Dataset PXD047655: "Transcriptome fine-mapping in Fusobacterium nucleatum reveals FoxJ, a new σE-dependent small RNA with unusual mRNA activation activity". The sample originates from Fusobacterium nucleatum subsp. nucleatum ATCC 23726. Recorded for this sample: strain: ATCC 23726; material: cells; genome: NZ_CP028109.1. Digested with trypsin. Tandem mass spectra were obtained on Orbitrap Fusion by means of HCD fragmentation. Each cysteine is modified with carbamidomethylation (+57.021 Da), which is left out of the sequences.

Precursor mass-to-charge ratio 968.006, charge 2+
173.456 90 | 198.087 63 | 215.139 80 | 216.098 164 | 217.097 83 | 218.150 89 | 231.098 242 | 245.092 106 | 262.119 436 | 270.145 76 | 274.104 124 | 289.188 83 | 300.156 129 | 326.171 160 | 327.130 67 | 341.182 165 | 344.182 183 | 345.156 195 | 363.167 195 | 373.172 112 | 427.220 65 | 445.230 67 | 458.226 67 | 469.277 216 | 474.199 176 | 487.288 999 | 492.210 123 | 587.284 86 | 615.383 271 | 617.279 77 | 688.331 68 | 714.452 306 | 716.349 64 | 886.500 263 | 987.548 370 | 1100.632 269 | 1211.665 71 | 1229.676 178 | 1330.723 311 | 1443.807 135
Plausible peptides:
- FNTELTELTGDVKPTAAK (almost certain)
Mods: none | Chemical formula: C85H139N21O30 | Calculated monoisotopic mass: 1933.9997 Da | Explained intensity: 93% | Cleavages seen: 13 of 17 | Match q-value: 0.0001 | Species: Fusobacterium nucleatum | Stretches of unproven order: F1-N2, G10-D11, P14-T15, A17-K18
What each peak is: 487.288 (y5); 262.119 (b2); 987.548 (y10); 1330.723 (y13); 714.452 (y7); 615.383 (y6); 1100.632 (y11); 886.500 (y9); 231.098 (TE internal); 469.277 (y5-H2O); 345.156 (b3-H2O); 363.167 (b3); 344.182 (TEL internal); 1229.676 (y12); 474.199 (b4-H2O); 341.182 (PTAA internal); 216.098 (NT internal); 326.171 (TEL-H2O internal); 1443.807 (y14); 274.104 (TGD internal); 492.210 (b4); 373.172 (TGDV internal); 245.092 (b2-NH3); 218.150 (y2); 587.284 (b5-H2O); 289.188 (y3); 215.139 (LT internal); 270.145 (PTA internal); 1211.665 (y12-H2O); 688.331 (b6-H2O); 458.226 (NTEL internal); 445.230 (TELT internal); 716.349 (b13-NH3^2); 198.087 (NT-H2O internal)